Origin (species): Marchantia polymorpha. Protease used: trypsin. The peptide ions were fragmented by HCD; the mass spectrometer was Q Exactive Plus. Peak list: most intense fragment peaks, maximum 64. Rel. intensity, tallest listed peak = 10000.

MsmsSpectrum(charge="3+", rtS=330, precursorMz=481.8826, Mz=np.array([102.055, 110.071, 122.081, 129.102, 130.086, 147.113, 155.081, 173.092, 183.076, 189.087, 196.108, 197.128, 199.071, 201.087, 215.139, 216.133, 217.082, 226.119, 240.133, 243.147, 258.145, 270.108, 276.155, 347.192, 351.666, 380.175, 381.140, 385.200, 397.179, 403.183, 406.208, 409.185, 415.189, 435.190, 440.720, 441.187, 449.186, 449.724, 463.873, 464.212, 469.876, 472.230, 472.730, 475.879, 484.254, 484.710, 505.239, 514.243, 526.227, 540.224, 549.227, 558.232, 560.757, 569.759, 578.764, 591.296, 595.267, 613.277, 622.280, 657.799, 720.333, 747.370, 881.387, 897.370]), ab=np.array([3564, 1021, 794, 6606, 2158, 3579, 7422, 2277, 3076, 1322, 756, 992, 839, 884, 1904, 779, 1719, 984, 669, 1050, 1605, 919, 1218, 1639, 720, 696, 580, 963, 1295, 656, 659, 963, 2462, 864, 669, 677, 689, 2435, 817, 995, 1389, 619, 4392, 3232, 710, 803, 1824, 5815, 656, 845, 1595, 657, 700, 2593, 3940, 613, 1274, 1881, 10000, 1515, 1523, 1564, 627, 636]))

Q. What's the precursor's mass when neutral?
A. 1442.626 Da. Working: subtract the proton mass 1.00728 from the m/z, then multiply by 3.

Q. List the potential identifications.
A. {"EASEEEREHAEK": "99%"}

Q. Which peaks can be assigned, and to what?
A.
ion	m/z
a1	102.055
Imm-H	110.071
y1-H2O	129.102
y1-NH3	130.086
y1	147.113
a2	173.092
b2-H2O	183.076
int. SE-CO	189.087
int. SE-H2O	199.071
b2	201.087
int. SE	217.082
y2-H2O	258.145
b3-H2O	270.108
y2	276.155
y3	347.192
y6++	385.200
y10+++	415.189
y7-H2O++	440.720
y7++	449.724
prec-H2O+++	475.879
y4	484.254
y8-H2O++	505.239
y8++	514.243
b9-H2O++	540.224
b9++	549.227
y9-H2O++	569.759
y9++	578.764
y10-H2O++	613.277
y10++	622.280
y11++	657.799